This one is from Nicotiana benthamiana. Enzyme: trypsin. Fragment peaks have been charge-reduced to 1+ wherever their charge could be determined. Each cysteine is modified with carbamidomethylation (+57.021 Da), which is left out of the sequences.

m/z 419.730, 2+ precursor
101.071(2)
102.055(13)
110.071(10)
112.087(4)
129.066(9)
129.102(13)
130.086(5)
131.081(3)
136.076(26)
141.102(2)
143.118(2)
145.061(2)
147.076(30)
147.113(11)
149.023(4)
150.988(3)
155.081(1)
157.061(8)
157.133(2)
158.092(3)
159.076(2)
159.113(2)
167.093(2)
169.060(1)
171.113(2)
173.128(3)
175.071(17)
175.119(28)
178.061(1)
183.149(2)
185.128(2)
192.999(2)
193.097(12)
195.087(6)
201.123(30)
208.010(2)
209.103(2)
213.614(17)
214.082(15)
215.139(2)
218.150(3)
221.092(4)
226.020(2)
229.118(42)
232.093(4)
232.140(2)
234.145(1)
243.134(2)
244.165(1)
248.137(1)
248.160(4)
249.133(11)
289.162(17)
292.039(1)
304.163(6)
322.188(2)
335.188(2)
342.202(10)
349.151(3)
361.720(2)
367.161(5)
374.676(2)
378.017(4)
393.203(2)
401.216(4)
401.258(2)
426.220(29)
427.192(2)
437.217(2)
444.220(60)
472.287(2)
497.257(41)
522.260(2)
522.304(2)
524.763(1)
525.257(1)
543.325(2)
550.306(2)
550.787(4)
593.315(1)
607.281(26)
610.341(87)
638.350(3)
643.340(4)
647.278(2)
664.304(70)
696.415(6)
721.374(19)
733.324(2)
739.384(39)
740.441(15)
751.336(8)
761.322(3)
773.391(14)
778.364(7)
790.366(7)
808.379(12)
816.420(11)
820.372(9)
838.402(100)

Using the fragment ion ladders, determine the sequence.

The precursor sits at m/z 419.730 with charge 2+, so the neutral mass is 837.445 Da.

y ions in order from the C-terminus, measured from water plus a proton (19.018):
y1 175.119: +156.101 = R
y2 232.140: +57.021 = G
y3 289.162: +57.022 = G
y4 426.220: +137.058 = H
y5 497.257: +71.037 = A
y6 610.341: +113.084 = L/I
y7 739.384: +129.043 = E
The gap from the last y ion to the whole peptide (MH+) is 99.07, which corresponds to V

b ions read from the N-terminal end; the starting point is a proton (1.007):
b2 229.118: +228.111 = perhaps D + L/I, or E + V, or M + P (order unknown)
b3 342.202: +113.084 = L/I

Spectrum assigned to VELAHGGR (calc. 837.446 Da). The mass differences alone cannot distinguish L from I.

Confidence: high, 99%
Annotation:
ion	m/z
E immonium	102.055
H immonium	110.071
R-NH3 immonium	112.087
y1-NH3	158.092
y1	175.119
a2	201.123
y4 2+	213.614
b2	229.118
y2	232.140
y5 2+	249.133
y3	289.162
b6 2+	304.163
internal LAH	322.188
b3	342.202
y4	426.220
y5	497.257
y6-NH3	593.315
y6	610.341
y7-H2O	721.374
y7	739.384